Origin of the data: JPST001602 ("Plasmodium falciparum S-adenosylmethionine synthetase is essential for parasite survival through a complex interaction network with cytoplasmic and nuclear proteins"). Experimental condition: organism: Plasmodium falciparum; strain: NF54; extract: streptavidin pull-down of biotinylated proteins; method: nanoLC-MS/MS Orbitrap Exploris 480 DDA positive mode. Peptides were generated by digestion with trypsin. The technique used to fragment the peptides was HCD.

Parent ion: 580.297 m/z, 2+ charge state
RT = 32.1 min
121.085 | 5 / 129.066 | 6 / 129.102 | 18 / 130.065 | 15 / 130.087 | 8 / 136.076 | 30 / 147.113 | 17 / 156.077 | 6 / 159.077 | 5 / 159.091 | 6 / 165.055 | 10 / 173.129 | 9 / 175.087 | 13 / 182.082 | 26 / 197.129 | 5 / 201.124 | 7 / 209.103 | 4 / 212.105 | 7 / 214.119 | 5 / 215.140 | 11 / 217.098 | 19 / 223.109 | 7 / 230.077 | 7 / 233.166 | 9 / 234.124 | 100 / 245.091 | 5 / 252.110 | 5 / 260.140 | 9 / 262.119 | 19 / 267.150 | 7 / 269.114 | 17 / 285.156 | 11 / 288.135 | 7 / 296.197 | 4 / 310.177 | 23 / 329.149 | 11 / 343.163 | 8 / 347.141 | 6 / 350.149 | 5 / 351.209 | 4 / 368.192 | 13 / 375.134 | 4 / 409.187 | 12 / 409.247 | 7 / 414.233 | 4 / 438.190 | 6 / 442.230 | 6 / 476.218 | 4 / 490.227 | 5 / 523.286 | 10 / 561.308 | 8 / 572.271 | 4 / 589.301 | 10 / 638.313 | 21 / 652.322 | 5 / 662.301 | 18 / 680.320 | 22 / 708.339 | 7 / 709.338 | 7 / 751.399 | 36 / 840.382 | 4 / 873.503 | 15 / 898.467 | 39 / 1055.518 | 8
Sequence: NFFIDNVYK
Confidence in the match: 99%
Modifications: none
Formula: C56H78N12O15
Calculated mass: 1158.5710 Da
Matched intensity: 49%
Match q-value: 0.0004
Precursor neutral mass: 1158.579 Da
Residues the ladder does not order: N1-F2
Peak annotations: 129.102 -> y1-18, 130.087 -> y1-17, 136.076 -> Y immonium, 147.113 -> y1, 214.119 -> internal-NV, 230.077 -> internal-DN, 234.124 -> a2, 245.091 -> b2-17, 262.119 -> b2, 310.177 -> y2, 343.163 -> internal-IDN, 409.187 -> b3, 409.247 -> y3, 442.230 -> internal-IDNV, 490.227 -> internal-FIDN, 523.286 -> y4, 638.313 -> y5, 751.399 -> y6, 898.467 -> y7